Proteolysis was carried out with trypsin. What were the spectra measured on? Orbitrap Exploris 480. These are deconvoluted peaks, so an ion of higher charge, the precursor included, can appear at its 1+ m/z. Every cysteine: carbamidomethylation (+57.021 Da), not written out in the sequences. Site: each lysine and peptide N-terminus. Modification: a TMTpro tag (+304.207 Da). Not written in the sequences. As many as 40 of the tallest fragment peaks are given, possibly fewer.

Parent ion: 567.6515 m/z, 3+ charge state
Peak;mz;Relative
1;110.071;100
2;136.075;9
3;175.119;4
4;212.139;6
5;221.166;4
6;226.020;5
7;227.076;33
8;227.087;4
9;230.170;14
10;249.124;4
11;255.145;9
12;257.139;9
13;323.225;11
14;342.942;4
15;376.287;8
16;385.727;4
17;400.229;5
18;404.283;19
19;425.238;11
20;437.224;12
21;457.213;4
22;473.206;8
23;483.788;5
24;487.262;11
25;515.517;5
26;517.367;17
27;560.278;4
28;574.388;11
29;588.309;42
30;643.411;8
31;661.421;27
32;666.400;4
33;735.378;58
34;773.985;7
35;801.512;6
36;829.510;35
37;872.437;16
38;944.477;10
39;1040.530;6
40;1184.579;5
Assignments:
| m/z | ion |
|---|---|
| 175.119 | y1 +R |
| 400.229 | y3 +QP |
| 487.262 | y4 +S |
| 588.309 | y5 +T |
| 735.378 | y6 +F |
| 872.437 | y7 +H |
| 1040.530 | y9 +PA |
| 1184.579 | y11 +GS |
| 404.283 | b1 +V |
| 517.367 | b2 +I |
| 574.388 | b3 +G |
| 661.421 | b4 +S |
| 829.510 | b6 +PA |
| 483.788 | b7 2+ +H |
| 255.145 | y2-NH3 |
| 643.411 | b4-H2O |
| 376.287 | a1 |
| 801.512 | a6 |
| 249.124 | int FT |
| 110.071 | imm. H |
Candidates:
  VIGSPAHFTSQPR (0.99)
PTMs: only the fixed ones
Molecular formula: C70[13C]7H122N20[15N]2O21
Monoisotopic mass: 1699.9330 Da
Intensity explained: 70%
Bonds covered: 10 of 12
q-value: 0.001
Measured neutral mass: 1699.933 Da